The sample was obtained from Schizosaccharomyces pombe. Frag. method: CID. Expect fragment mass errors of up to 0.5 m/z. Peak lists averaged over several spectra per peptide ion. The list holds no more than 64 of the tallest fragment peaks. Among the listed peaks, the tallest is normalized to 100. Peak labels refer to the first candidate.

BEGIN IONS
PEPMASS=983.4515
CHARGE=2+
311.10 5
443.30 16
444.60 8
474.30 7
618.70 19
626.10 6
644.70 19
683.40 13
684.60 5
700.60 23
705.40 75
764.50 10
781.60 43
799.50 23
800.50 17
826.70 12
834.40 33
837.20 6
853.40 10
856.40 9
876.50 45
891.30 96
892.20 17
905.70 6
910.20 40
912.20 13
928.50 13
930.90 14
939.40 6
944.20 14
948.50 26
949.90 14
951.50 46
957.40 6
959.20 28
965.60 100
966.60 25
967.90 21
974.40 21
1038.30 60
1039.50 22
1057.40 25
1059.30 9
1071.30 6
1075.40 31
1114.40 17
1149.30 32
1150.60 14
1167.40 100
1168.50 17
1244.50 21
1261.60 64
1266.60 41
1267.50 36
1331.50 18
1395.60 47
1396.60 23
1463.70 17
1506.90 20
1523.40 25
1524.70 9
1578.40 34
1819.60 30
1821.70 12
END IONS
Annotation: 705.40 is y6; 834.40 is y7; 891.30 is y8; 1038.30 is y9; 1167.40 is y10; 1266.60 is y11; 1395.60 is y12; 1523.40 is y13; 876.50 is y15²⁺; 443.30 is b4; 799.50 is b7; 928.50 is b8; 1075.40 is b9; 1261.60 is b11; 1463.70 is b13; 1578.40 is b14; 1819.60 is b16; 683.40 is b6-NH3; 1057.40 is b9-H2O; 1114.40 is b10-H2O; 1244.50 is b11-NH3; 1331.50 is b12-NH3; 974.40 is precursor-H2O²⁺; 684.60 is b6-NH3+i; 892.20 is y8+i; 1039.50 is y9+i; 1168.50 is y10+i; 1267.50 is y11+i; 1396.60 is y12+i
Proposed peptide: TIEVQEVEM(+15.99)GESDDQLK
Match probability: 0.99
Also possible: none in contention
PTMs: oxidation on M9; Residues whose order the peaks leave open: T1-I2, E3-V4, S12-D13, Q15-L16